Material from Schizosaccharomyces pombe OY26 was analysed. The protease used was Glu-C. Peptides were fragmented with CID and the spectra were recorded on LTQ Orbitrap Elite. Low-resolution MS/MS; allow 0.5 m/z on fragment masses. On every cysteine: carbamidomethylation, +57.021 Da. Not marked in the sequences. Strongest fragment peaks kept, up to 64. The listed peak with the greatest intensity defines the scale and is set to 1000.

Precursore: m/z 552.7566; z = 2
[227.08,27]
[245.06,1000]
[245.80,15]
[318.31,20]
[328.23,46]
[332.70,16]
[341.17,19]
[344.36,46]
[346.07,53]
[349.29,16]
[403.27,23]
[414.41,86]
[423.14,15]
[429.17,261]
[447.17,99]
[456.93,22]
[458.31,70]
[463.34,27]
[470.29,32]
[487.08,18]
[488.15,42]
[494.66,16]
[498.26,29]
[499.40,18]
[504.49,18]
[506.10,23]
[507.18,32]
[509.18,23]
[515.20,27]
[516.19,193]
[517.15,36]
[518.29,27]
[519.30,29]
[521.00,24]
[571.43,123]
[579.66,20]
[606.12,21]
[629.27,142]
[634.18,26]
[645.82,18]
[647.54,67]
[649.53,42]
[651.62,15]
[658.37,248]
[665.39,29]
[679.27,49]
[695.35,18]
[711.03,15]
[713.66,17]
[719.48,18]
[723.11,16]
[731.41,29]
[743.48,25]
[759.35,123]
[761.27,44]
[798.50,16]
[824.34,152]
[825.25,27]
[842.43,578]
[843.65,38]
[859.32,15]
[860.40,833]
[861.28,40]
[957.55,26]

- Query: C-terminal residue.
  That is glutamate (E).

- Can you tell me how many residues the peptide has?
  The peptide has 10 residues.

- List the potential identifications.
  (+42.01)-SDTTSLNVPE
How sure: confident
Lower-ranked matches: -

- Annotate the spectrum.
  {"y4": 458.31, "y5 +L": 571.43, "y6 +S": 658.37, "y7 +T": 759.35, "y8 +T": 860.40, "b3 +(+42.01)-SDT": 346.07, "b4 +T": 447.17, "b7 +SLN": 761.27, "b3-H2O": 328.23, "b4-H2O": 429.17, "b5-H2O": 516.19, "b6-H2O": 629.27, "b8-H2O": 842.43, "b2 or y2": 245.06, "b5-H2O M+1": 517.15, "y8 M+1": 861.28}

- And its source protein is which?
  Eukaryotic translation initiation factor 3 subunit H (eif3h, Q9UT48), residues 2 to 11.

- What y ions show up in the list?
  y4, y5, y6, y7 and y8.